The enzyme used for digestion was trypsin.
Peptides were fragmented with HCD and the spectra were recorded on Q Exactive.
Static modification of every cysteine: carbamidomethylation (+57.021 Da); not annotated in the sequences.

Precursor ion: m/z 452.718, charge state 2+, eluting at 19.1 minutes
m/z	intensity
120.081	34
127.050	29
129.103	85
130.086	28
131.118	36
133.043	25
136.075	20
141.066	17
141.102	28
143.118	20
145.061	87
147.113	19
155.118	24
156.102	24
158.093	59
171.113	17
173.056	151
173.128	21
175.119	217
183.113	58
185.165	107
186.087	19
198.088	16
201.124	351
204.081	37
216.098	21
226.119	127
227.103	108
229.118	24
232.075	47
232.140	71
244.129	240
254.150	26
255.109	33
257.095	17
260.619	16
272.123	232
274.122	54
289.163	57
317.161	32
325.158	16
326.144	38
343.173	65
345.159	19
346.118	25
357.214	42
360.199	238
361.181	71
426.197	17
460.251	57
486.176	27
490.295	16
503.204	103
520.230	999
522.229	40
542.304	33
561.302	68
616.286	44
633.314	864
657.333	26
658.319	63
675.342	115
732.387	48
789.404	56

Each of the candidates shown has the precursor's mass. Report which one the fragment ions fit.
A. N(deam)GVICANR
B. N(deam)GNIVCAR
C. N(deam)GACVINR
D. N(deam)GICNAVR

A. Tally of matched b and y ions: 11 for A, 4 for B, 6 for C and 4 for D.

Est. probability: 99%
Ions assigned:
  133.043 immonium C(cam)
  145.061 a2
  158.093 y1-NH3
  173.056 b2
  175.119 y1
  186.087 int AN
  204.081 int CA-CO
  232.075 int CA
  244.129 a3
  260.619 y4^2
  272.123 b3
  274.122 int IC
  289.163 y2
  317.161 y5^2
  343.173 y3-NH3
  345.159 int ICA
  346.118 int CAN
  360.199 y3
  503.204 y4-NH3
  520.230 y4
  633.314 y5
  732.387 y6
  789.404 y7